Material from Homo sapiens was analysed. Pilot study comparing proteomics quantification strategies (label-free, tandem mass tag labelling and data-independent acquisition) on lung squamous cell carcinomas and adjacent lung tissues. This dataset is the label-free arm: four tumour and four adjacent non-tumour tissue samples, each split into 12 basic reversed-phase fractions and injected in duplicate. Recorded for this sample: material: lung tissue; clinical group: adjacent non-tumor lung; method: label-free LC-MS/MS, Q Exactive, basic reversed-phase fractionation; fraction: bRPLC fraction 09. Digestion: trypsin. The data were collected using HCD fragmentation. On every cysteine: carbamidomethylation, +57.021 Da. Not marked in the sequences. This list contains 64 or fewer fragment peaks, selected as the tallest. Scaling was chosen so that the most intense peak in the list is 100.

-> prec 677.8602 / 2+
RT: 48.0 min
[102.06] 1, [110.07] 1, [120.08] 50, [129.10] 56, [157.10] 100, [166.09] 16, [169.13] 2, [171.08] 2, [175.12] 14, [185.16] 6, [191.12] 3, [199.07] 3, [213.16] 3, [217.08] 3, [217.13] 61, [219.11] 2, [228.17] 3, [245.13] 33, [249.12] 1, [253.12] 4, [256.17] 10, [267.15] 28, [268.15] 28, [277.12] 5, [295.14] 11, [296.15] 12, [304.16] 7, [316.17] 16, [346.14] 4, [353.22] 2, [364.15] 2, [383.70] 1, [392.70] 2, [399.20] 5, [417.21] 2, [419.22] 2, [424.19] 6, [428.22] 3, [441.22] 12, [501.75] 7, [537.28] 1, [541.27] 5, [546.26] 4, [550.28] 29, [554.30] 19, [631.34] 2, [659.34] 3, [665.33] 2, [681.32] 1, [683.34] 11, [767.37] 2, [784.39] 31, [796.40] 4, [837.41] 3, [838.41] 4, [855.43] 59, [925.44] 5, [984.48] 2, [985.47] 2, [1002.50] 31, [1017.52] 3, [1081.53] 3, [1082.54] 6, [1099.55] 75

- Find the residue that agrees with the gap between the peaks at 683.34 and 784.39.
  Observed 101.05, residue mass 101.05, matched to threonine (T).

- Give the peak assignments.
  y(1) 175.12 | y(2) 304.16 | y(3) 441.22 | y(4) 554.30 | y(5) 683.34 | y(6) 784.39 | y(6)(2+) 392.70 | y(7) 855.43 | y(7)(2+) 428.22 | y(8) 1002.50 | y(8)(2+) 501.75 | y(9) 1099.55 | y(9)(2+) 550.28 | b(1) 157.10 | b(2) 256.17 | b(3) 353.22 | y(3)-NH3 424.19 | y(4)-NH3 537.28 | y(5)-H2O 665.33 | y(6)-NH3 767.37 | y(6)-H2O(2+) 383.70 | y(7)-H2O 837.41 | y(7)-NH3 838.41 | y(7)-H2O(2+) 419.22 | y(8)-H2O 984.48 | y(8)-NH3 985.47 | y(9)-H2O 1081.53 | y(9)-NH3 1082.54 | y(9)-H2O(2+) 541.27 | a(1) 129.10 | a(2) 228.17 | internal FA-CO 191.12 | internal PF-CO 217.13 | internal FA 219.11 | internal PF 245.13 | internal PFA 316.17 | internal PFAT 417.21 | internal PFATEL 659.34 | imm(E) 102.06 | imm(H) 110.07 | imm(F) 120.08

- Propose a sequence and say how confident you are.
  [+43.0058]-LVPFATELHER, probability 99%

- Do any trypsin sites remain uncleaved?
  No missed sites.

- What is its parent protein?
  Apolipoprotein A-IV (APOA4, P06727), residues 80 to 90.

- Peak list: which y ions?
  y1, y2, y3, y4, y5, y6, y7, y8 and y9.

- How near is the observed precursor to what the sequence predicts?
  Taking 677.8593 as the calculated m/z, the error equals +1.3 ppm.